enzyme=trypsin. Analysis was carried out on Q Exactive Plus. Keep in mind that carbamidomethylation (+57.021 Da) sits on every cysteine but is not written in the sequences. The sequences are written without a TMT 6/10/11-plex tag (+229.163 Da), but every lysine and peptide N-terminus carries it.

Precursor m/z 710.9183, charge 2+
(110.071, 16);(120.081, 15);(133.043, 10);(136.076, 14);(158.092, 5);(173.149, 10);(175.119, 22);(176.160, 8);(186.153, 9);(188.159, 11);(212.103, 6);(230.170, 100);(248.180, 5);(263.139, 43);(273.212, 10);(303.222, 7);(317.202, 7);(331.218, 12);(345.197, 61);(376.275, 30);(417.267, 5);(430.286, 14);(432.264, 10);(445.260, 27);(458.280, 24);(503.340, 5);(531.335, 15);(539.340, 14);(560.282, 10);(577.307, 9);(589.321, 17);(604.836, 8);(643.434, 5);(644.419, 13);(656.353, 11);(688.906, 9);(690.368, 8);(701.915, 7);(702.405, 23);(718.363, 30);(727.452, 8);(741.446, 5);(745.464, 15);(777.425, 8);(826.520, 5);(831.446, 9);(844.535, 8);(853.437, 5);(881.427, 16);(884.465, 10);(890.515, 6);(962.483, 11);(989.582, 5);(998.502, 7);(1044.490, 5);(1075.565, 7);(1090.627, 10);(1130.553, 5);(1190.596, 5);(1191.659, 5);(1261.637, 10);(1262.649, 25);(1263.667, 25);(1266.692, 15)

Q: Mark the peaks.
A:
175.12 y1
577.31 y5
777.43 y7
890.52 y8
989.58 y9
1090.63 y10
331.22 b1
432.26 b2
531.34 b3
644.42 b4
745.46 b5
844.54 b6
158.09 y1-NH3
560.28 y5-NH3
727.45 b5-H2O
826.52 b6-H2O
303.22 a1
503.34 a3
701.92 precursor-H2O++
702.41 precursor-NH3++
120.08 Imm-F
230.17 tag ion

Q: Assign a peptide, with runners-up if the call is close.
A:
1. TTVITVPTGFR (0.99)
Probably co-isolated: DIMEYYK, charge 2, m/z 710.39; its peaks: y1 376.28, b2 458.28, y2 539.34, b3 589.32, b4 718.36, y4 831.45, b5 881.43, y5 962.48, b6 1044.49, y6 1075.57